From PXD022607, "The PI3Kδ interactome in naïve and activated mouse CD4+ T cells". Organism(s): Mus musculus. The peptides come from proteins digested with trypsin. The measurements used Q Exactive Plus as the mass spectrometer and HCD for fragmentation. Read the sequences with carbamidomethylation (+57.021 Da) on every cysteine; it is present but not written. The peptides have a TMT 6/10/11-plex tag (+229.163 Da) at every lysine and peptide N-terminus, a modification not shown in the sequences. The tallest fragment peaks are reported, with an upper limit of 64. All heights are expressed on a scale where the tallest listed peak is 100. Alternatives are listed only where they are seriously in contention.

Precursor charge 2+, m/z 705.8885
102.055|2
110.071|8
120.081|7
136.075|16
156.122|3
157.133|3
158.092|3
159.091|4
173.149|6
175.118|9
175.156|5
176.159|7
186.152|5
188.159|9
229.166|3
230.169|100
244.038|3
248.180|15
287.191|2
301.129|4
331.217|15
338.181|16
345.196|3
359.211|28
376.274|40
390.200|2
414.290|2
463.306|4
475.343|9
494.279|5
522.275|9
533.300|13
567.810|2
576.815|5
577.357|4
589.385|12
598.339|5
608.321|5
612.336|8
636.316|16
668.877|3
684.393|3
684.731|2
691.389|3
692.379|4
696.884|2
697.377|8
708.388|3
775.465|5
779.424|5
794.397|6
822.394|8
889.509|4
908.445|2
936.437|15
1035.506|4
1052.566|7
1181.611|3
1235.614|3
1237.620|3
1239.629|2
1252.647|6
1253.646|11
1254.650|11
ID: EYNWNVK
Estimated probability: 99%
Modified residues: only the fixed ones | Molecular formula: C60[13C]8H101N13[15N]2O17 | Theoretical neutral mass: 1409.7709 Da | Share of listed intensity explained: 59% | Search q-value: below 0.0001 | Source protein: RNA polymerase II-associated factor 1 homolog (Paf1, Q8K2T8) | Taxon: Mus musculus
Peak annotations: 376.274 (y1) | 475.343 (y2) | 589.385 (y3) | 775.465 (y4) | 889.509 (y5) | 1052.566 (y6) | 359.211 (b1) | 522.275 (b2) | 636.316 (b3) | 822.394 (b4) | 936.437 (b5) | 1035.506 (b6) | 331.217 (a1) | 494.279 (a2) | 608.321 (a3) | 794.397 (a4) | 908.445 (a5) | 696.884 (precursor-H2O++) | 697.377 (precursor-NH3++) | 102.055 (imm E) | 136.075 (imm Y) | 159.091 (imm W) | 230.169 (intact tag)